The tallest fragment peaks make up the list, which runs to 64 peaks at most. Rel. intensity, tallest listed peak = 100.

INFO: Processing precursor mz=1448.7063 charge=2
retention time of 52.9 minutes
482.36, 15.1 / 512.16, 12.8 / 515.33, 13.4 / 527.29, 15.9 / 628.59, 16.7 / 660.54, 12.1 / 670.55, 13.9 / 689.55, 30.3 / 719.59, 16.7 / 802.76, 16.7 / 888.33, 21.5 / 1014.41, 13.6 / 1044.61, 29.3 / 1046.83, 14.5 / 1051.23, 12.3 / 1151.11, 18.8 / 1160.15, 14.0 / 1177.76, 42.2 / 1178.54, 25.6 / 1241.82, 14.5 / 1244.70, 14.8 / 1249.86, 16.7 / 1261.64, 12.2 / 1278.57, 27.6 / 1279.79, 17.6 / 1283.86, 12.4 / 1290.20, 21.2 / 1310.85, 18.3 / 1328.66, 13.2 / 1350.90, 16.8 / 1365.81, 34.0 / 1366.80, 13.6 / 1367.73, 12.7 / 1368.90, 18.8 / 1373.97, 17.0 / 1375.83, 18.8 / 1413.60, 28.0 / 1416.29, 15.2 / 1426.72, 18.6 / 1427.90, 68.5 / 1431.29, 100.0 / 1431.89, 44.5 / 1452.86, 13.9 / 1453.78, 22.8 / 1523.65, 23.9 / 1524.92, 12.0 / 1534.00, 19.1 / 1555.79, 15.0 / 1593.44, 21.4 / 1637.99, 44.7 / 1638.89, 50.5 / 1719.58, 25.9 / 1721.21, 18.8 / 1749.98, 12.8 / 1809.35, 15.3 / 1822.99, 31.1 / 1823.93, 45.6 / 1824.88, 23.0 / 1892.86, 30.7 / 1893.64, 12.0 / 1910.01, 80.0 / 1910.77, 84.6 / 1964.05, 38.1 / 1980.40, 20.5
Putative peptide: LALVSGVFAESGQNASSTDEMLEDAVQK
Confidence: probable, 90%
Calculated monoisotopic mass: 2895.3808 Da
Cleavages seen: 11 of 27
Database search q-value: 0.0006
Protein match: Pyruvate kinase (pyk, P80885)
Stretches of unproven order: L1-E10, G12-Q13, D19-E20, E23-K28
Matched peaks:
ion	m/z
y6	689.55
y7	802.76
y10	1177.76
y11	1278.57
y12	1365.81
y13	1452.86
y14	1523.65
y15	1637.99
y17	1822.99
y18	1910.01
b14	1373.97
b20	1964.05
y9-H2O	1044.61
y11-NH3	1261.64
b13-H2O	1241.82
b15-NH3	1427.90
a11 or y20-H2O(2+)	1046.83
y12 M+1	1366.80
y15 M+1	1638.89

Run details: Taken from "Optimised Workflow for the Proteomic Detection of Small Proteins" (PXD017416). Sample source (organism): Bacillus subtilis subsp. subtilis str. 168. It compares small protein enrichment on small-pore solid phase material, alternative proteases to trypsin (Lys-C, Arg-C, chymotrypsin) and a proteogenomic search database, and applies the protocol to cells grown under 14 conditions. Experimental condition: strain: 168 trp+; material: cells (intracellular proteins); extract: Lys-C digest; method: LTQ Orbitrap Elite, CID. The proteins underwent trypsin digestion. The method of fragmentation was CID. Low-resolution MS/MS; allow 0.5 m/z on fragment masses.